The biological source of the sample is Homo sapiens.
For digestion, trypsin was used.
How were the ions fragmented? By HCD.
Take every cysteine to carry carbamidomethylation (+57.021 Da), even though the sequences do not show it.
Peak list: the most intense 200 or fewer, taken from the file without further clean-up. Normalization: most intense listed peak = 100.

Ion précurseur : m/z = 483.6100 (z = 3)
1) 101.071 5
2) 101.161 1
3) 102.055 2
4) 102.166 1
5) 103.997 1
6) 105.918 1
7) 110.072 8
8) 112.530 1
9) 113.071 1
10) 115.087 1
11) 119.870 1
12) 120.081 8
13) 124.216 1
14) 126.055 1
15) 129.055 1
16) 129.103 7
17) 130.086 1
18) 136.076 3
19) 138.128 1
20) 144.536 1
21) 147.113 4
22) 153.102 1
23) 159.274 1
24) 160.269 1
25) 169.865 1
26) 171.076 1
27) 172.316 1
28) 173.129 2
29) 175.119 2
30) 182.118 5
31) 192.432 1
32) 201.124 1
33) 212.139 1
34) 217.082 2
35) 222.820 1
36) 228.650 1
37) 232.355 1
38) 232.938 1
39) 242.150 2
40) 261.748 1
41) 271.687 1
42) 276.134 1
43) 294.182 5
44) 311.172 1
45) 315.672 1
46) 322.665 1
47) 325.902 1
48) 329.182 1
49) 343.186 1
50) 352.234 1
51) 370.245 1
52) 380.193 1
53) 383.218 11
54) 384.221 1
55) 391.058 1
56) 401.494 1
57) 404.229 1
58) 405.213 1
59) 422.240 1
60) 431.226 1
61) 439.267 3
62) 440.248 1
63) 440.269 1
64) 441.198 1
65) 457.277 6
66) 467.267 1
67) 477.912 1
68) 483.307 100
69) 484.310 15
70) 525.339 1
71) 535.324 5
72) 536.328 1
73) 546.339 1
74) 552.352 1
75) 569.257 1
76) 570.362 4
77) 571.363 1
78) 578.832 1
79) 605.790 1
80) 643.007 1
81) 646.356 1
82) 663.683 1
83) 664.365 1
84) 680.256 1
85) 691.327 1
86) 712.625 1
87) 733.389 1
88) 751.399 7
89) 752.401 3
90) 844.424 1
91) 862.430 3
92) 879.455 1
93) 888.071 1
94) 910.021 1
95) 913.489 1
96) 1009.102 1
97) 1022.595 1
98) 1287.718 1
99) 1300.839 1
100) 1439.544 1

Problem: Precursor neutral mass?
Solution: Using (m/z − 1.00728) × 3, the mass is 1447.808 Da.

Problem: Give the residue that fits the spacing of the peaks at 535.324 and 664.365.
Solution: The step is 129.041; glutamate (E) has residue mass 129.043 and matches it.

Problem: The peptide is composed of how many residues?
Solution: 12 residues long.

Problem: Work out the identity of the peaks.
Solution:
y1: 147.113
y2: 294.182
y3: 422.240
y4: 535.324
y5: 664.365
y6: 751.399
y7: 879.455
b3: 370.245
b4: 457.277
b5: 570.362
y1-18: 129.103
y1-17: 130.086
y3-18: 404.229
y3-17: 405.213
y5-18: 646.356
y6-18: 733.389
y7-17: 862.430
y7-18^2: 431.226
b3-18: 352.234
b4-18: 439.267
b4-17: 440.248
b5-18: 552.352
internal LQS-18: 311.172
internal LQS: 329.182
immonium Q: 101.071
immonium E: 102.055
immonium F: 120.081
b4-18+i: 440.269
y4+i: 536.328
b5+i: 571.363
y6+i: 752.401

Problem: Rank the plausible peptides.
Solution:
  KLQSLQSELQFK	99%

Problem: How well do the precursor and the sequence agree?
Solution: The error is +3.2 ppm, given a calculated m/z of 483.6084.

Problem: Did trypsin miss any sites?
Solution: 1 left uncut: after K1.

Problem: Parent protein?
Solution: ATR-interacting protein (ATRIP, Q8WXE1), residues 184 to 195.